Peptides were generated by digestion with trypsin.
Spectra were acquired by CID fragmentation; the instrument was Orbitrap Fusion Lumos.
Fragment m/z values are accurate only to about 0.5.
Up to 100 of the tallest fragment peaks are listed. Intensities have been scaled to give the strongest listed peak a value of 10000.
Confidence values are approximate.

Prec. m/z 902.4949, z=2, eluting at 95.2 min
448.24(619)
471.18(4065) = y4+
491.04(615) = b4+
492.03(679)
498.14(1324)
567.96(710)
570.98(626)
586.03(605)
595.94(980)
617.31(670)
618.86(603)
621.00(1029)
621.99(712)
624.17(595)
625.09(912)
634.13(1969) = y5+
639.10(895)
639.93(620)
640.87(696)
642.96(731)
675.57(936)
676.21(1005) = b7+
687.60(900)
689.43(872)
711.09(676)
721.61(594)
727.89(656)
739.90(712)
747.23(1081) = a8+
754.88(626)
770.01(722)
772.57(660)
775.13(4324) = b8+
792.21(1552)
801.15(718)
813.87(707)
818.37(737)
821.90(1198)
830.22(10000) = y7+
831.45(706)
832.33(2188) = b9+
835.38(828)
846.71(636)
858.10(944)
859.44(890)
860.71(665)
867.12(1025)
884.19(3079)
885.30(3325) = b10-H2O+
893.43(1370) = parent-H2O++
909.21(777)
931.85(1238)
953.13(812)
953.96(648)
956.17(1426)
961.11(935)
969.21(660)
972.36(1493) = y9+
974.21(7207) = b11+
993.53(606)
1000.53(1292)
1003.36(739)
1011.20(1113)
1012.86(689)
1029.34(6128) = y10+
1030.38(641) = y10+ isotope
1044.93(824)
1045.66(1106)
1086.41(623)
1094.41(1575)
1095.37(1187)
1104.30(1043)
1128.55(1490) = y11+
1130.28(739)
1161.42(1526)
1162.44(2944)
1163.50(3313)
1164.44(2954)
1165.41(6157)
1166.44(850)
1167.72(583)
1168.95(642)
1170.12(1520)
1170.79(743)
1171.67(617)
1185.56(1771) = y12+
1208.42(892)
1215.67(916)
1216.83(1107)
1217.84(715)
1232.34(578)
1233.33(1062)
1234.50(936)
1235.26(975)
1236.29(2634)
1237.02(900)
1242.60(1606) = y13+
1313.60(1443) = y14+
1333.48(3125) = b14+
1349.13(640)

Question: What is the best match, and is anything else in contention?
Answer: {"MLFVAGGVGAAPVYPQVK": 0.99}

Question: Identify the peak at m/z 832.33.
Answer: m/z 832.33 is labelled b9+, which refers to the first 9 residues (MLFVAGGVG), charge 1+.

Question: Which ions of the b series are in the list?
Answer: b4, b7, b8, b9, b11 and b14.